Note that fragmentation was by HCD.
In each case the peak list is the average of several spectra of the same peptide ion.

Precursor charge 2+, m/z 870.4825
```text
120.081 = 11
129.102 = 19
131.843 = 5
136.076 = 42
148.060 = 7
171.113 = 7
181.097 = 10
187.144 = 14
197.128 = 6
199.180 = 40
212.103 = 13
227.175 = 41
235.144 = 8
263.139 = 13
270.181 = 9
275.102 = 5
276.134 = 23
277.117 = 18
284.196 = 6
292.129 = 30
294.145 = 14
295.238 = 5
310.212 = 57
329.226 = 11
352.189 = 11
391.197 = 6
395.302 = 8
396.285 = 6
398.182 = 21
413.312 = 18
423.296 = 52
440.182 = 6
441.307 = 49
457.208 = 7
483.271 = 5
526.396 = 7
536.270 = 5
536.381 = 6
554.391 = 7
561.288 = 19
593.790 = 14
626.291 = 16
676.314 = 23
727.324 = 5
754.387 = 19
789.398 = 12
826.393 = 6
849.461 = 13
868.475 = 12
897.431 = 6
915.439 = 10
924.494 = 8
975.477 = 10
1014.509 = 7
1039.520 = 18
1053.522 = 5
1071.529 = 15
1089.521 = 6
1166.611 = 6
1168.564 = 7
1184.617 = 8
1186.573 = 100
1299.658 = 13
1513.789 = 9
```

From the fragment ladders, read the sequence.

Neutral mass 1738.950 Da (precursor m/z 870.4825, 2+).

y series, read from the C-terminus, starting from water plus a proton (19.018):
y1 148.060: +129.042 = E
y(n) 561.288: +413.228 = an unresolved gap
y(n) 676.314: +115.026 = D
y(n) 789.398: +113.084 = L/I
y(n) 975.477: +186.079 = W
y(n) 1089.521: +114.044 = N
y(n) 1186.573: +97.052 = P
y(n) 1299.658: +113.085 = L/I
y(n) 1513.789: +214.131 = a gap that could be L/I + T
Remainder from the last y ion to MH+: 226.17 = a gap consistent with L/I + L/I

b ions in order from the N-terminus, measured from a proton (1.007):
b2 227.175: +226.168 = a gap consistent with L/I + L/I
b4 441.307: +214.132 = a gap that could be L/I + T
b5 554.391: +113.084 = L/I

The steps fix {226.168}{214.132}LPNWLD{413.228}E, where a mass stands for residues that they leave open. Each L may be isoleucine.

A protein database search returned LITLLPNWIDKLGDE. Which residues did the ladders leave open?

LI weighs 226.168, for the gap of 226.168.
TL weighs 214.132, for the gap of 214.132.
KLGD weighs 413.227, for the gap of 413.228.
Peptide mass: 1738.951 Da (calculated).

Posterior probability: 99%
Peak annotations:
m/z 1186.573: y10
m/z 310.212: b3-H2O
m/z 423.296: b4-H2O
m/z 441.307: b4
m/z 227.175: b2
m/z 199.180: a2
m/z 676.314: y6
m/z 398.182: int PNW
m/z 561.288: y5
m/z 754.387: int PNWIDK
m/z 413.312: a4
m/z 626.291: int PNWID
m/z 593.790: y10++
m/z 1299.658: y11
m/z 212.103: int PN
m/z 789.398: y7
m/z 975.477: y8
m/z 1513.789: y13
m/z 554.391: b5
m/z 1168.564: y10-H2O
m/z 148.060: y1
m/z 526.396: a5
m/z 171.113: int LG
m/z 536.381: b5-H2O
m/z 1089.521: y9